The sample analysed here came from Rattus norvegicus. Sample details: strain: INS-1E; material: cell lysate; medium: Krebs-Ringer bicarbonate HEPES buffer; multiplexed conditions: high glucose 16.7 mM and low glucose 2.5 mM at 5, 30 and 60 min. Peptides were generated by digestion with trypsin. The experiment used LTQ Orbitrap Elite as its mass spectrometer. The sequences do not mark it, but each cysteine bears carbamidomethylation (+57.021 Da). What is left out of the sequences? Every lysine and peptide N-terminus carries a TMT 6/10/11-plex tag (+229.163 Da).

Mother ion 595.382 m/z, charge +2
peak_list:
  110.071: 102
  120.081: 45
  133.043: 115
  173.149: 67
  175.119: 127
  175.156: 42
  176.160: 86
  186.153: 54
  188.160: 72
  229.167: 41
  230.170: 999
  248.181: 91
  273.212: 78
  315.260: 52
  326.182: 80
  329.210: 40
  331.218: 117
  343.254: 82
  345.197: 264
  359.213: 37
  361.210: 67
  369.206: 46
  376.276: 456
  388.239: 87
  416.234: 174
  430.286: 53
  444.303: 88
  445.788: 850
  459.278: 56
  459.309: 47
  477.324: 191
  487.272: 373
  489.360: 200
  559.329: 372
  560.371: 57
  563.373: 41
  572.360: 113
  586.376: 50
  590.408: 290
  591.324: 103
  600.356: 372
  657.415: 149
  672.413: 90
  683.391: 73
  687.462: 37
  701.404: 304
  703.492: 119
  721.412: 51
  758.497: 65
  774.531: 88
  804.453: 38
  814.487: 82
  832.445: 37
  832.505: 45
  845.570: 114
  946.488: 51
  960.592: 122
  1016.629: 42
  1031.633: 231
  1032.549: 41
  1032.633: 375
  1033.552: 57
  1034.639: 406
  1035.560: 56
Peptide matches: {"DAAITLK": 0.99}
Modified residues: only the fixed ones; Calculated mass: 1188.7484 Da; Explained intensity: 45%; Backbone bonds with an ion: 6 of 6; Protein match: Rho GTPase activating protein 1 (Arhgap1, A0A0G2JYR5); Location: 501-507; Taxon: Rattus norvegicus; Order not fixed by the main ion series: none
Fragment ions:
230.170 → intact tag
376.276 → y1
487.272 → b3
600.356 → b4
701.404 → b5
590.408 → y3
345.197 → b1
489.360 → y2
416.234 → b2
703.492 → y4
845.570 → y6
572.360 → a4
774.531 → y5
388.239 → a2
814.487 → b6
683.391 → b5-H2O
459.278 → a3
586.376 → precursor-H2O++